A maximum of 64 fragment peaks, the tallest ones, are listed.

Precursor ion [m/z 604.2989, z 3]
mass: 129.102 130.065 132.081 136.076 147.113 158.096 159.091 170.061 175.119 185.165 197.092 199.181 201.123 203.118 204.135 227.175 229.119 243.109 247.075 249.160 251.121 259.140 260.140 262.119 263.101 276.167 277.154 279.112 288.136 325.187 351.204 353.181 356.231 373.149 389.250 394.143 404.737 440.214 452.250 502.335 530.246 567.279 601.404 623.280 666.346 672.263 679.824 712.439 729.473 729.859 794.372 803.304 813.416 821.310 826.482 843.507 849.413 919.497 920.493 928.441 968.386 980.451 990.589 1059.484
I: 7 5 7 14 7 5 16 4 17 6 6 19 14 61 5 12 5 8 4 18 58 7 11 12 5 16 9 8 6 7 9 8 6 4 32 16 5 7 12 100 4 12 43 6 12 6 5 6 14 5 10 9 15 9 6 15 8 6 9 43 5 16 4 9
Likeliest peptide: WGTEESMFNQVLITR
Estimated probability: 0.99
Other candidates: nothing close
Modifications: none
Monoisotopic mass: 1809.8720 Da
Explained intensity: 34%
Organism: Psylliodes chrysocephalus
Observed mass: 1809.875 Da
Stretches of unproven order: W1-M7, N9-Q10
Labelled peaks:
  175.119 y1
  276.167 y2
  389.250 y3
  502.335 y4
  601.404 y5
  843.507 y7
  821.310 b7
  968.386 b8
  259.140 y2-17
  712.439 y6-17
  356.231 y6-18(2+)
  826.482 y7-17
  672.263 b6-18
  803.304 b7-18
  159.091 Imm-W
Probably co-isolated: FMDFVDTFGK [z=2] - y1 147.113, y2 204.135, y3 351.204, b3 394.143, y4 452.250, y5 567.279, y6 666.346, y7 813.416, y8 928.441, y9 1059.484

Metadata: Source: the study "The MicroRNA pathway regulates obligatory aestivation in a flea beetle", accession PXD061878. Source organism: Psylliodes chrysocephalus. The sample: material: whole body, adult females (pool of 4). Proteolysis was carried out with trypsin. These are HCD spectra acquired on Q Exactive.